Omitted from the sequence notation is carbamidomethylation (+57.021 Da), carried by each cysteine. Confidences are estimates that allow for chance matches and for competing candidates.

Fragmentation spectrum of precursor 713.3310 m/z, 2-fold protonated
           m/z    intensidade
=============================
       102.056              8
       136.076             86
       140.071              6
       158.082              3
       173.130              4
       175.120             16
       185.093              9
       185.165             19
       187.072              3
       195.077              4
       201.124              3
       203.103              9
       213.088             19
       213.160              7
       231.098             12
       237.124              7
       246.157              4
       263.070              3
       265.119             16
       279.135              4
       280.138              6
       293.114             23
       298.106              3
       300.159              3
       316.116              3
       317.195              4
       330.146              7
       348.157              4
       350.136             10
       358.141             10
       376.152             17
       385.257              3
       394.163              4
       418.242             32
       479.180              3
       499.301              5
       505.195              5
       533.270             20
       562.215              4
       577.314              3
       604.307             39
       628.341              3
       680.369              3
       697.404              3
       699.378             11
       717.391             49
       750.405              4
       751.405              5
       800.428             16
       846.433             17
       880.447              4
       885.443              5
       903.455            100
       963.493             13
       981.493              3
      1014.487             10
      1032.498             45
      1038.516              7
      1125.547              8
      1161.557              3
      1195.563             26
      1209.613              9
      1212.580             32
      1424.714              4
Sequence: ETYEGELADTAAR
P(correct): 0.99
Molecular formula: C59H92N16O25
Explained intensity: 74%
Cleavages seen: 11 of 12
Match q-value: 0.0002
Protein: General stress protein 69 (yhdN7, A0ABY3Z3K4)
Location: 191-203
Observed mass: 1424.647 Da
Order not fixed by the main ion series: E1-T2
Marked peaks:
102.06	a1
136.08	imm(Y)
175.12	y1
187.07	int(EG)
203.10	a2
213.09	b2-H2O
231.10	b2
237.12	int(TY-CO)
246.16	y2
265.12	int(TY)
293.11	int(YE)
298.11	int(EGE-H2O)
300.16	int(GEL)
316.12	int(EGE)
317.20	y3
350.14	int(YEG)
376.15	b3-H2O
394.16	b3
418.24	y4
479.18	int(YEGE)
505.20	b4-H2O
533.27	y5
562.22	b5-H2O
604.31	y6
699.38	y7-H2O
717.39	y7
846.43	y8
885.44	y9-H2O
903.46	y9
1014.49	y10-H2O
1032.50	y10
1195.56	y11

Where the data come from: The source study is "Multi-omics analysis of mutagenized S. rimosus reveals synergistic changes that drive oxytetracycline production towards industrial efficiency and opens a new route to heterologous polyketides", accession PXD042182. The sample was obtained from Streptomyces rimosus subsp. rimosus. Protein digestion was performed with trypsin. Measured on Q Exactive HF. Multiply charged fragments may be listed at their singly charged m/z, since the data were charge-deconvoluted.